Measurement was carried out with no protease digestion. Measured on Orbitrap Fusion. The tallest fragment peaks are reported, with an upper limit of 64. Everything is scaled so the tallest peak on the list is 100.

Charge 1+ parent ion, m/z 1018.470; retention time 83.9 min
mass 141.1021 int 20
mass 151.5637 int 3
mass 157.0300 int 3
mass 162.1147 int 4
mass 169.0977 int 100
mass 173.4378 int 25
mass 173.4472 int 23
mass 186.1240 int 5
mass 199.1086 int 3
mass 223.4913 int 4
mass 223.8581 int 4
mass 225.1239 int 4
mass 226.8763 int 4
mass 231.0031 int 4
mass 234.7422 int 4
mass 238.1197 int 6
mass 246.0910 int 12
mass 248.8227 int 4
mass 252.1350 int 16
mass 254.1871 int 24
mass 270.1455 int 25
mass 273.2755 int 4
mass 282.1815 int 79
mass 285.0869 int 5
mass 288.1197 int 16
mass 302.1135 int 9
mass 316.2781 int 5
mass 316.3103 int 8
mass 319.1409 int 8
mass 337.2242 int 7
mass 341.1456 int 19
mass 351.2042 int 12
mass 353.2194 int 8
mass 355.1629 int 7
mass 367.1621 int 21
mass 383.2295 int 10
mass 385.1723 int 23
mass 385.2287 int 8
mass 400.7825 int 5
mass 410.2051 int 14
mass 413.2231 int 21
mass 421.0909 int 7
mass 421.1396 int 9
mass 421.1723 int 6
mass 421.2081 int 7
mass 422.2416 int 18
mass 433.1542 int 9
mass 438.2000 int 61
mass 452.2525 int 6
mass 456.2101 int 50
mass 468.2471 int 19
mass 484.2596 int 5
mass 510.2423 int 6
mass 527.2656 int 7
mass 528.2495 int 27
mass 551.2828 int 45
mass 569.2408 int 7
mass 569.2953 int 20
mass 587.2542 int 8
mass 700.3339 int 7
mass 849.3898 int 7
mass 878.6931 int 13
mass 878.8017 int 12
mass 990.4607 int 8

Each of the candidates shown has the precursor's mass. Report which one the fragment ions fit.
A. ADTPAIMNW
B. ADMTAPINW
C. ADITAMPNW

A
Matched b and y ions: 6 for A, 3 for B and 2 for C.

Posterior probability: 99%
Annotation: 252.1350 = int TPA-H2O | 270.1455 = int TPA | 282.1815 = int PAI | 288.1197 = b3 | 319.1409 = y2 | 367.1621 = b4-H2O | 383.2295 = int TPAI | 385.1723 = b4 | 413.2231 = int PAIM | 438.2000 = b5-H2O | 456.2101 = b5 | 527.2656 = int PAIMN | 551.2828 = b6-H2O | 569.2953 = b6 | 700.3339 = b7